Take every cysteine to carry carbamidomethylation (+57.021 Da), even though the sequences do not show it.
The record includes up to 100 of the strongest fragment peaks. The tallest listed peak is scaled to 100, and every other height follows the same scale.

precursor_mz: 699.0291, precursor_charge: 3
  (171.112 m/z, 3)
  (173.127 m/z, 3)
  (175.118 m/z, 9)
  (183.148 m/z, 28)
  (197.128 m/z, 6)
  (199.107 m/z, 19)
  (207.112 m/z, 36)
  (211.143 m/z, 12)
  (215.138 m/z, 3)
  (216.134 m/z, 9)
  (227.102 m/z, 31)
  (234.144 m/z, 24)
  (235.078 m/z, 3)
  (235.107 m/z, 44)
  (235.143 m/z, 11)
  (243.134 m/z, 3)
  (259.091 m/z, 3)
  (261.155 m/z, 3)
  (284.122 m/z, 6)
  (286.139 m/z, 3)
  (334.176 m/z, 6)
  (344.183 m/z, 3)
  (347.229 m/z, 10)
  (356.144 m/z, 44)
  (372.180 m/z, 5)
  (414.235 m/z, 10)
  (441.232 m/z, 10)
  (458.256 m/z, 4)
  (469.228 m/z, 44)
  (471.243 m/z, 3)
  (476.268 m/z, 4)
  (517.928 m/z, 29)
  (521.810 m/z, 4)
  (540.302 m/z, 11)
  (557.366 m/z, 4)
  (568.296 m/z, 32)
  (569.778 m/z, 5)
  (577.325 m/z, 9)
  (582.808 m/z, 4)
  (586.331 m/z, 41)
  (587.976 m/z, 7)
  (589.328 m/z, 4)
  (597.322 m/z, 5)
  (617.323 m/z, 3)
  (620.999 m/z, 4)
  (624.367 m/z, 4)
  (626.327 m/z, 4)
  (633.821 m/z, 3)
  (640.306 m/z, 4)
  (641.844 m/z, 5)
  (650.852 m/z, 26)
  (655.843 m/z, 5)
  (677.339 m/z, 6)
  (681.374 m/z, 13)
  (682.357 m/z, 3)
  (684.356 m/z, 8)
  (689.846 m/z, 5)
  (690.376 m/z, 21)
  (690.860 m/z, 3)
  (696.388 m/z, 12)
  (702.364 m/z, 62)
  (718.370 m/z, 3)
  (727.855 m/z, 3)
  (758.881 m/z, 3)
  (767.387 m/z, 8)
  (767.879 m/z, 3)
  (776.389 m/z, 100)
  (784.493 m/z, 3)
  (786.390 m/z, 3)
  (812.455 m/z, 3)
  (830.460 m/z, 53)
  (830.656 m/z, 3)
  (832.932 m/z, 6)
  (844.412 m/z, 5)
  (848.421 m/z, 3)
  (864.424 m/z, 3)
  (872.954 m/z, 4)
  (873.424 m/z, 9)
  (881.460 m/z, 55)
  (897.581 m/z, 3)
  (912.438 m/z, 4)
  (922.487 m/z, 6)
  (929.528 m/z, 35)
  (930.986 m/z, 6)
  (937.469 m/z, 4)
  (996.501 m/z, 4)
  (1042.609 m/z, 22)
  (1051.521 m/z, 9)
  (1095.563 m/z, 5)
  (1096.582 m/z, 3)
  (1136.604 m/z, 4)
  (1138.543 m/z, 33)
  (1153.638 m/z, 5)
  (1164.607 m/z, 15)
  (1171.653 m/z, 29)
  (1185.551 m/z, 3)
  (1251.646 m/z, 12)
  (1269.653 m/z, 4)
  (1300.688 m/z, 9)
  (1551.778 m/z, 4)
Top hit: SFVPLPTSKPEGHESLVDR
Probability: 99%
Mods: none
Calculated monoisotopic mass: 2094.0746 Da
Explained intensity: 31%
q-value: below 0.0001
Measured neutral mass: 2094.065 Da
Residues the ladder does not order: S1-F2, P10-H13, S15-D18
Marked peaks:
- y1, 175.118
- a2, 207.112
- b2, 235.107
- PEG internal, 284.122
- PTS internal, 286.139
- b3, 334.176
- PTSK internal, 414.235
- y10^2+, 569.778
- y16^3+, 587.976
- y5, 589.328
- y17^3+, 620.999
- PLPTSK internal, 624.367
- y11^2+, 633.821
- y12^2+, 677.339
- y6, 718.370
- y13^2+, 727.855
- y14-18^2+, 767.387
- y14-17^2+, 767.879
- y14^2+, 776.389
- y15^2+, 832.932
- y16-17^2+, 872.954
- y16^2+, 881.460
- y17-17^2+, 922.487
- y17^2+, 930.986
- y10, 1138.543
- y14, 1551.778

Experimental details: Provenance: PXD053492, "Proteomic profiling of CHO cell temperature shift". The biological source of the sample is Cricetulus griseus. Conditions of this sample: strain: CHO-K1 (monoclonal antibody producing); material: cells; medium: SFM-II; treatment: temperature shift to 31 °C. The proteins underwent trypsin digestion. These are HCD spectra acquired on Orbitrap Eclipse.